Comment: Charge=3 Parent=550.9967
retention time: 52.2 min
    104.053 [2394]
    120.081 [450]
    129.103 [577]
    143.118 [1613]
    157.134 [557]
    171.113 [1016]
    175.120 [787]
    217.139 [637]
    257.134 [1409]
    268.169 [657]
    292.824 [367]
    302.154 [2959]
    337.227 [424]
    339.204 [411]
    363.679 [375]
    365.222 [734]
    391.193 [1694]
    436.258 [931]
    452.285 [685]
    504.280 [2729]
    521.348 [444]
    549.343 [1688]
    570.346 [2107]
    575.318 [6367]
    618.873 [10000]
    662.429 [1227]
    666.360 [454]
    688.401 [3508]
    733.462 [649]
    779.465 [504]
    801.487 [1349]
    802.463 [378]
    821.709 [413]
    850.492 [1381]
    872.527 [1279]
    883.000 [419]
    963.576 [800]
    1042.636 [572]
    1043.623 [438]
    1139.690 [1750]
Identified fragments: 104.053 [Imm-M] | 143.118 [a2] | 171.113 [b2] | 175.120 [y1] | 268.169 [int PGL] | 302.154 [b3] | 339.204 [int PGLA] | 365.222 [int LPPG] | 391.193 [y3] | 436.258 [int PPGLA] | 504.280 [y4] | 549.343 [int PPGLAL] | 570.346 [y11²⁺] | 575.318 [y5] | 618.873 [y12²⁺] | 666.360 [b7] | 688.401 [y6] | 801.487 [y7] | 850.492 [b9] | 872.527 [y8] | 963.576 [b10] | 1042.636 [y10] | 1139.690 [y11]
Candidate: GLMLPPGLALIALSER
P(correct): 0.99
Chemical formula: C75H131N19O20S
Intensity explained: 83%
Source protein: Aminotransferase, class V (DVU_0494, Q72ES5)
Location: 192-207
Protein's organism: Nitratidesulfovibrio vulgaris

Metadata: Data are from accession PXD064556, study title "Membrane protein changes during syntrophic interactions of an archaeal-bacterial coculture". Organisms in this study: Nitratidesulfovibrio vulgaris str. Hildenborough and Methanococcus maripaludis S2. Peptides were produced with trypsin as the protease. Peptides were fragmented with HCD and the spectra were recorded on Orbitrap Exploris 480.